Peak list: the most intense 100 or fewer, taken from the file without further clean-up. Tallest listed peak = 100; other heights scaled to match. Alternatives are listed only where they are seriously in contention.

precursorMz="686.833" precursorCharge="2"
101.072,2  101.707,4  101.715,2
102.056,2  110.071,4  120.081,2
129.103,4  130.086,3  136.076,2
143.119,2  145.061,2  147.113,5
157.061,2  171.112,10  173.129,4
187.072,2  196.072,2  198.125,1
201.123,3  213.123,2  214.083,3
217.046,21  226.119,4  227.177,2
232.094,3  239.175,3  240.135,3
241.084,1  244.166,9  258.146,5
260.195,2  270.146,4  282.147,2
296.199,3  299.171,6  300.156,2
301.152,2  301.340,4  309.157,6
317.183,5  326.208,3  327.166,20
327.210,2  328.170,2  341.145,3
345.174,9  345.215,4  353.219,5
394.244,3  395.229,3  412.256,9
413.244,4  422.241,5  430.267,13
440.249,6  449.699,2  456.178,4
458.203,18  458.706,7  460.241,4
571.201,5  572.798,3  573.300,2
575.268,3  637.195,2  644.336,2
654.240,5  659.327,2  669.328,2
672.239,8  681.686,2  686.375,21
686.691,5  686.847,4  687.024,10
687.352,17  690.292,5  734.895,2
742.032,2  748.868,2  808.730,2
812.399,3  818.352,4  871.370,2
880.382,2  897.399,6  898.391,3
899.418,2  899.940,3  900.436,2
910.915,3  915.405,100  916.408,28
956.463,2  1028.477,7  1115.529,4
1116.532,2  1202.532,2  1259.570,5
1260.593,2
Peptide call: LGSSLPQDDDTPK [99%]
Modified residues: none | Elemental formula: C57H93N15O24 | Monoisotopic mass: 1371.6518 Da | Backbone bonds with an ion: 12 of 12 | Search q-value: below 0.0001 | Species: Mus musculus | Measured neutral mass: 1371.651 Da | Stretches of unproven order: none
Identified fragments:
| m/z | ion |
|---|---|
| 101.072 | immonium Q |
| 129.103 | y(1)-H2O |
| 130.086 | y(1)-NH3 |
| 143.119 | a(2) |
| 145.061 | GS internal |
| 147.113 | y(1) |
| 171.112 | b(2) |
| 173.129 | SL-CO internal |
| 198.125 | PQ-CO internal |
| 201.123 | SL internal |
| 214.083 | GSS-H2O internal |
| 226.119 | PQ internal |
| 232.094 | GSS internal |
| 240.135 | b(3)-H2O |
| 244.166 | y(2) |
| 258.146 | b(3) |
| 317.183 | a(4) |
| 327.166 | b(4)-H2O |
| 328.170 | b(4)-H2O isotope |
| 341.145 | PQD internal |
| 345.174 | b(4) |
| 345.215 | y(3) |
| 440.249 | b(5)-H2O |
| 449.699 | y(8)-NH3 2+ |
| 458.203 | y(8) 2+ |
| 458.706 | y(8) 2+ isotope |
| 460.241 | y(4) |
| 571.201 | PQDDD internal |
| 575.268 | y(5) |
| 690.292 | y(6) |
| 818.352 | y(7) |
| 897.399 | y(8)-H2O |
| 898.391 | y(8)-NH3 |
| 915.405 | y(8) |
| 916.408 | y(8) isotope |
| 1028.477 | y(9) |
| 1115.529 | y(10) |
| 1116.532 | y(10) isotope |
| 1202.532 | y(11) |
| 1259.570 | y(12) |

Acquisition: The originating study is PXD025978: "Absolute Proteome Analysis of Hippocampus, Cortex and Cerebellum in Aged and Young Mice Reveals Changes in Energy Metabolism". Sampled organism(s): Mus musculus. Recorded for this sample: strain: C57BL/10J; extract: SDS lysate, MED FASP LysC and trypsin digest. The sample was digested using trypsin. Recorded with HCD fragmentation (instrument: Q Exactive HF).